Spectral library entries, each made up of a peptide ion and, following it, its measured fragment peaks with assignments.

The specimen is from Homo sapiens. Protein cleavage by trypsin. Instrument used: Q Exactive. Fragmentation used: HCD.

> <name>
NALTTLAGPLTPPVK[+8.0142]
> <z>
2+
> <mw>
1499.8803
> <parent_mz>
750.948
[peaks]
101.071 -> I=5;
110.072 -> I=5;
120.081 -> I=10;
136.076 -> I=12;
141.066 -> I=4;
147.113 -> I=5;
155.082 -> I=6 "internal GP";
155.127 -> I=4 "y1+";
157.133 -> I=5 "internal AL-CO";
158.093 -> I=19 "a2+";
167.019 -> I=5;
173.129 -> I=4;
175.119 -> I=4;
183.149 -> I=5;
185.093 -> I=5;
185.129 -> I=6 "internal AL";
186.088 -> I=30 "b2+";
192.102 -> I=5;
197.128 -> I=6 "internal PV";
214.118 -> I=4;
215.139 -> I=12 "internal LT";
240.135 -> I=5;
242.114 -> I=6;
281.161 -> I=7 "b3-H2O+";
282.146 -> I=6 "b3-NH3+";
294.181 -> I=8 "internal PPV";
299.135 -> I=9;
299.171 -> I=35 "b3+";
301.188 -> I=6;
312.193 -> I=9 "internal PLT";
351.204 -> I=4;
351.248 -> I=6 "y3+";
367.234 -> I=4;
369.213 -> I=6 "internal GPLT";
379.240 -> I=6;
382.208 -> I=6 "b4-H2O+";
400.219 -> I=7 "b4+";
422.240 -> I=4;
425.743 -> I=4;
430.291 -> I=5 "y4-H2O+";
447.301 -> I=4;
448.302 -> I=100 "y4+";
448.366 -> I=4;
450.277 -> I=5;
465.245 -> I=9;
483.256 -> I=8 "b5-H2O+";
493.275 -> I=4;
549.348 -> I=9 "y5+";
550.295 -> I=6;
563.357 -> I=4;
578.332 -> I=5;
662.431 -> I=4 "y6+";
759.488 -> I=12 "y7+";
760.478 -> I=4;
816.507 -> I=37 "y8+";
850.485 -> I=11;
887.547 -> I=37 "y9+";
1000.627 -> I=11 "y10+";
1060.525 -> I=4;
1091.543 -> I=4;
1101.685 -> I=19 "y11+";
1102.667 -> I=8;
1202.729 -> I=25 "y12+";
1203.714 -> I=12
//
Assignment confidence: 99%

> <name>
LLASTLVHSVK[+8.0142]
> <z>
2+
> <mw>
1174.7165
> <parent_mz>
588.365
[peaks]
105.509 -> I=4;
110.072 -> I=9 "Imm-H";
120.081 -> I=5;
136.076 -> I=4;
137.104 -> I=5;
137.116 -> I=3 "y1-H2O+";
155.127 -> I=8 "y1+";
157.134 -> I=4 "internal LA-CO";
171.149 -> I=4;
185.129 -> I=4 "internal LA";
185.165 -> I=3;
199.144 -> I=5;
199.181 -> I=100 "a2+";
199.200 -> I=3;
225.099 -> I=3 "internal HS";
227.176 -> I=55 "b2+";
242.113 -> I=3;
298.212 -> I=10 "b3+";
312.230 -> I=2;
324.166 -> I=4 "internal VHS";
341.228 -> I=8 "y3+";
355.197 -> I=4;
373.207 -> I=3 "internal LAST";
387.240 -> I=3 "y7-H2O++";
396.247 -> I=4 "y7++";
439.762 -> I=6 "y8++";
460.276 -> I=3 "y4-H2O+";
466.277 -> I=3 "y9-H2O++";
470.714 -> I=4;
472.272 -> I=3;
475.282 -> I=10 "y9++";
478.287 -> I=24 "y4+";
520.749 -> I=4;
524.331 -> I=2;
531.821 -> I=6 "y10++";
538.305 -> I=2;
538.766 -> I=7;
577.355 -> I=13 "y5+";
579.359 -> I=2 "parent-H2O++";
579.798 -> I=3;
581.349 -> I=2;
591.315 -> I=2;
605.042 -> I=2;
609.332 -> I=6;
619.354 -> I=2;
625.330 -> I=3;
665.381 -> I=2;
678.349 -> I=3;
688.864 -> I=2;
690.438 -> I=9 "y6+";
696.370 -> I=6;
706.385 -> I=3;
765.426 -> I=7;
777.424 -> I=6;
791.488 -> I=14 "y7+";
795.427 -> I=3;
864.499 -> I=3;
878.518 -> I=33 "y8+";
931.533 -> I=7;
948.558 -> I=2;
949.559 -> I=83 "y9+";
977.567 -> I=2;
982.445 -> I=2;
1062.640 -> I=8 "y10+"
//
Assignment confidence: 99%

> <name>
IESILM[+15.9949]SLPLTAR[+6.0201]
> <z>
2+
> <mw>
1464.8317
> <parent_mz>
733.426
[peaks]
101.071 -> I=15;
104.053 -> I=8 "Imm-M";
110.072 -> I=9;
120.081 -> I=28;
129.066 -> I=9;
136.076 -> I=17;
155.127 -> I=11;
156.077 -> I=8;
159.092 -> I=15;
167.020 -> I=14;
169.133 -> I=7;
171.113 -> I=7;
173.129 -> I=19 "internal SI-CO";
180.102 -> I=7;
181.139 -> I=23 "y1+";
183.149 -> I=8;
197.129 -> I=8;
199.181 -> I=13 "internal IL-CO";
201.123 -> I=19 "internal SI";
215.139 -> I=46 "a2+";
227.176 -> I=11 "internal IL";
228.136 -> I=7;
239.114 -> I=9;
240.134 -> I=9;
243.134 -> I=47 "b2+";
252.177 -> I=12 "y2+";
257.125 -> I=10;
261.126 -> I=14 "internal LM[+15.9949]";
296.198 -> I=8 "internal SIL-H2O";
312.156 -> I=60 "b3-H2O+";
314.208 -> I=8 "internal SIL";
330.167 -> I=57 "b3+";
353.224 -> I=12 "y3+";
397.183 -> I=23;
397.240 -> I=9;
415.255 -> I=12 "a4+";
425.239 -> I=25 "b4-H2O+";
443.246 -> I=15 "b4+";
461.244 -> I=8 "internal SILM[+15.9949]";
468.221 -> I=7;
512.303 -> I=9 "y9++";
546.332 -> I=8 "y5-NH3+";
563.280 -> I=7;
563.361 -> I=100 "y5+";
576.810 -> I=12;
676.454 -> I=24;
724.371 -> I=16;
763.478 -> I=82 "y7+";
824.438 -> I=17;
846.515 -> I=46 "y8-CH4SO+";
857.470 -> I=29;
858.458 -> I=8;
910.515 -> I=60 "y8+";
959.606 -> I=52 "y9-CH4SO+";
960.583 -> I=18;
1023.596 -> I=55 "y9+";
1055.551 -> I=12;
1152.618 -> I=9;
1153.616 -> I=9;
1159.712 -> I=21 "y11-CH4SO+";
1209.647 -> I=19;
1210.605 -> I=12;
1223.686 -> I=16;
1224.706 -> I=8
//
Assignment confidence: 99%